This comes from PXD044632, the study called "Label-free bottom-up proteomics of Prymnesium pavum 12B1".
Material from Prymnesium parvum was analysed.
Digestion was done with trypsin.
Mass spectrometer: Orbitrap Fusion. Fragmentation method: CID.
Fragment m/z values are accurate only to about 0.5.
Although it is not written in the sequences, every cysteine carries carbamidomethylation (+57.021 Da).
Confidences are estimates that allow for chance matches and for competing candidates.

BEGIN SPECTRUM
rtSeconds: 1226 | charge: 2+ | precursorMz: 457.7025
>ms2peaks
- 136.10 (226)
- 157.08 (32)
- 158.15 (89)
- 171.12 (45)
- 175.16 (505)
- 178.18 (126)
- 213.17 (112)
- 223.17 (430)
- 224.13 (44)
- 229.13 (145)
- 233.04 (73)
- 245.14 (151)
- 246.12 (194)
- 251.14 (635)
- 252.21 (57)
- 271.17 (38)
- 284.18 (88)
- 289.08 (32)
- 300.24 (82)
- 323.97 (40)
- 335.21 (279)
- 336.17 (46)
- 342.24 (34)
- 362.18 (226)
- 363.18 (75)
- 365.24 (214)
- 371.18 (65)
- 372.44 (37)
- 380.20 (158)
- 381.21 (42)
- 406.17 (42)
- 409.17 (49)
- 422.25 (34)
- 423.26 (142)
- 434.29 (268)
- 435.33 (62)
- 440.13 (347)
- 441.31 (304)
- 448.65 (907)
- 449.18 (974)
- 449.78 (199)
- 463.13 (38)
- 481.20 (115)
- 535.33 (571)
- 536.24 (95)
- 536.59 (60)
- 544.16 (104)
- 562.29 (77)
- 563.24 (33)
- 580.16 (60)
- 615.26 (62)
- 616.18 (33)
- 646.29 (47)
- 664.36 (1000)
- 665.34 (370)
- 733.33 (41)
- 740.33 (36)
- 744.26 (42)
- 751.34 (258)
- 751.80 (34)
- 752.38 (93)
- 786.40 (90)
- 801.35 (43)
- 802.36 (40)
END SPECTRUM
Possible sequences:
1) YSETVCR (confidence 0.99)
Modified residues: only the fixed ones
Chemical formula: C37H59N11O14S
Monoisotopic mass: 913.3964 Da
Explained intensity: 58%
Bond coverage: 6 of 6
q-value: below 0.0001
From protein: Uncharacterized protein (AB1Y20_011563, A0AB34IIF5)
Protein positions: 332-338
Organism: Prymnesium parvum
Stretches of unproven order: none
Assigned peaks: 157.08: y1-H2O, 158.15: y1-NH3, 175.16: y1, 223.17: a2, 251.14: b2, 335.21: y2, 362.18: b3-H2O, 380.20: b3, 381.21: b3 isotope, 434.29: y3, 435.33: y3 isotope, 449.18: p-H2O++, 481.20: b4, 535.33: y4, 536.24: y4 isotope, 562.29: b5-H2O, 563.24: b5-H2O isotope, 580.16: b5, 646.29: y5-H2O, 664.36: y5, 665.34: y5 isotope, 733.33: y6-H2O, 740.33: b6, 751.34: y6